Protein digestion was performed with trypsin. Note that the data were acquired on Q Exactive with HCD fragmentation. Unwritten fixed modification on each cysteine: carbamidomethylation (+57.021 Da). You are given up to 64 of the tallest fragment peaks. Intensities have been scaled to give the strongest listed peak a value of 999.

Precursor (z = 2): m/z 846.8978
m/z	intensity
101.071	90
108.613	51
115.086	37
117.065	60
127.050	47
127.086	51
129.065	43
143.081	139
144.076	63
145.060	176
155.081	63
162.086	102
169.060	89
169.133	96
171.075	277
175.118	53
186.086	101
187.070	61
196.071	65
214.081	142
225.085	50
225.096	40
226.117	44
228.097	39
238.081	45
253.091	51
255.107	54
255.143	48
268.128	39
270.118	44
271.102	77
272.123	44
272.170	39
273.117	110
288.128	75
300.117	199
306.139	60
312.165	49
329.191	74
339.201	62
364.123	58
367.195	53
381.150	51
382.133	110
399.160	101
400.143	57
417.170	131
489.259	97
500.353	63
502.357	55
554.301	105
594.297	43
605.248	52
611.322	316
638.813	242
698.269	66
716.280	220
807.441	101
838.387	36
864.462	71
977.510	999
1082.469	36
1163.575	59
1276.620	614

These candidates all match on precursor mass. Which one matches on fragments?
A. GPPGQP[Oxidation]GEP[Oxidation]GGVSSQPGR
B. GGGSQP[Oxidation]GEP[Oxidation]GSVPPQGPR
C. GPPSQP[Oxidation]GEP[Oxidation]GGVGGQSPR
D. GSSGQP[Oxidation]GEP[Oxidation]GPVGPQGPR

Answer: D
b and y ions matched to peaks: 3 for A, 4 for B, 3 for C and 16 for D.

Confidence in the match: 0.90
Peak assignments: y1 (175.118), y2 (272.170), y3 (329.191), y5 (554.301), y6 (611.322), y8 (807.441), y9 (864.462), y10 (977.510), y10++ (489.259), y12 (1163.575), y13 (1276.620), y13++ (638.813), b2 (145.060), b5 (417.170), b8 (716.280), b12 (1082.469), y2-NH3 (255.143), y3-NH3 (312.165), y6-NH3 (594.297), b2-H2O (127.050), b3-H2O (214.081), b4-H2O (271.102), b5-H2O (399.160), b5-NH3 (400.143), b8-H2O (698.269), a2 (117.065), p-NH3++ (838.387), internal GP-CO (127.086), internal P[Oxidation]G-CO (143.081), internal GP (155.081), internal GE-H2O (169.060), internal P[Oxidation]G (171.075), internal GQ (186.086), internal GE (187.070), internal PQ (226.117), internal SGQ-H2O (255.107), internal P[Oxidation]GP (268.128), internal SGQ (273.117), internal P[Oxidation]GE (300.117), internal P[Oxidation]GPV (367.195), Imm-Q (101.071)